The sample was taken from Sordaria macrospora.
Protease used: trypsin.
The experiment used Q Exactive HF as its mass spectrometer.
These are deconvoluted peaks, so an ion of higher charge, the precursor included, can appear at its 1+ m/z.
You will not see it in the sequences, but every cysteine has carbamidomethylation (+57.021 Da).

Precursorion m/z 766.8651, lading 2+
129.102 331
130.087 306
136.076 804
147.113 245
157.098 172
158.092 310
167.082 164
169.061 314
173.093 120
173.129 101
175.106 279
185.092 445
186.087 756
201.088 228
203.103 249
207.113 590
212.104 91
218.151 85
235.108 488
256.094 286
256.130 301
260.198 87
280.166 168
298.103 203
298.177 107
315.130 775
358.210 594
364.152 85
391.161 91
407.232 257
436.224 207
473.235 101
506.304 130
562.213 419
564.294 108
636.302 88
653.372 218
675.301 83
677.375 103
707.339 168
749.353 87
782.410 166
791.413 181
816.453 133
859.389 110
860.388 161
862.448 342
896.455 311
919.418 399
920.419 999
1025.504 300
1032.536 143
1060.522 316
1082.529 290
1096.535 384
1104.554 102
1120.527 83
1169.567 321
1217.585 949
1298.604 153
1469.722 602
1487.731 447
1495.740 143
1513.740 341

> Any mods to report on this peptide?
No.

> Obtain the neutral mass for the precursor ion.
M = (m/z − 1.00728) × 2 = 1531.716 Da.

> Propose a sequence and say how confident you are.
YAESGYANLQSMAK
P(correct): 0.90

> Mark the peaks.
mz,ion
136.076,Imm-Y
207.113,a2
235.108,b2
862.448,y8
129.102,y1-H2O
1169.567,y11
130.087,y1-NH3
1025.504,y9
1082.529,y10
147.113,y1
436.224,y4
791.413,y7
1298.604,y12
677.375,y6
364.152,b3
218.151,y2

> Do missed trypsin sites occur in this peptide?
Missed sites: 0.

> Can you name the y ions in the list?
y1, y2, y4, y6, y7, y8, y9, y10, y11 and y12.

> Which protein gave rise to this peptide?
1,3-beta-glucanosyltransferase (SMACR_04192, A0A8S8ZG57), residues 223 to 236.

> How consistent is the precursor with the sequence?
The deviation from the calculated m/z of 766.8561 is +11.7 ppm.